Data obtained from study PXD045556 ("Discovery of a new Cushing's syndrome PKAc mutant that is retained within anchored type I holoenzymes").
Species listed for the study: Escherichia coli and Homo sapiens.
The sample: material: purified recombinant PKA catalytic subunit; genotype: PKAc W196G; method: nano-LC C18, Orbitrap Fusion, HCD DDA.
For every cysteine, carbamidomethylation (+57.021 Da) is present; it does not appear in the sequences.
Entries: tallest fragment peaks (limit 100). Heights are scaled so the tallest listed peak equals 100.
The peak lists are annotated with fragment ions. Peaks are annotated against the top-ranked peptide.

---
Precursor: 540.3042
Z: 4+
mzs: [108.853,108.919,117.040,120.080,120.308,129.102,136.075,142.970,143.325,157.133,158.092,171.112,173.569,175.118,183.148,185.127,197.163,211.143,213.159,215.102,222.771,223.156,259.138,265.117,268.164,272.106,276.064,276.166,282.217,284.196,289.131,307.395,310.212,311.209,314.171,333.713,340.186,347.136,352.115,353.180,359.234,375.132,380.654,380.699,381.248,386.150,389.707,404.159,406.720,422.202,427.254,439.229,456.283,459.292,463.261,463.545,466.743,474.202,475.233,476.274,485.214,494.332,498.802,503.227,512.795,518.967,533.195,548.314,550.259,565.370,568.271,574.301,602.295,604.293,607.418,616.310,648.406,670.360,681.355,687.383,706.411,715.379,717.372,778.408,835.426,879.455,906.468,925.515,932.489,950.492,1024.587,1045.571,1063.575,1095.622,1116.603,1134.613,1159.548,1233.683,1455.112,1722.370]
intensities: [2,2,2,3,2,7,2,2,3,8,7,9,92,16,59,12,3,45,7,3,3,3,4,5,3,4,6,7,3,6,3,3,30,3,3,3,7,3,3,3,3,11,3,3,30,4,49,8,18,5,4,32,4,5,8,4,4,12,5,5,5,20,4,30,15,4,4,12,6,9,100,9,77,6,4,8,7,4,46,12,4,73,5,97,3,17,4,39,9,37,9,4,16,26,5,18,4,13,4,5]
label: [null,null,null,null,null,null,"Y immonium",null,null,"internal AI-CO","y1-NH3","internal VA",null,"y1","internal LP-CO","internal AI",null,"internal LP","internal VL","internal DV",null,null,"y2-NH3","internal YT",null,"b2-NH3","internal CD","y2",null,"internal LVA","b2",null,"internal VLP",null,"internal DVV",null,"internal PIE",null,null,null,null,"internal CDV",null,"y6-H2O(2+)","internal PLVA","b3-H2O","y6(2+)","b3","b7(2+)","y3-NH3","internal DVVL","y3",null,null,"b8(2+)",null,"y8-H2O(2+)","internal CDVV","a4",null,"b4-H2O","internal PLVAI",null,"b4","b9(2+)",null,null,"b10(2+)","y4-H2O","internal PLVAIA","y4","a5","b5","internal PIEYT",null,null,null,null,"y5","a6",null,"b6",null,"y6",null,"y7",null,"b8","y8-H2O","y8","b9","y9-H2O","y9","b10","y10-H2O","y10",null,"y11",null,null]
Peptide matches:
#1 KCDVVLPLVAIATPIEYTR: very strong
Modified residues: only the fixed ones
Formula: C98H164N24O28S
Error: +0.4 ppm
Explained intensity: 83%
Cleavages seen: 17 of 18
Precursor neutral mass: 2157.188 Da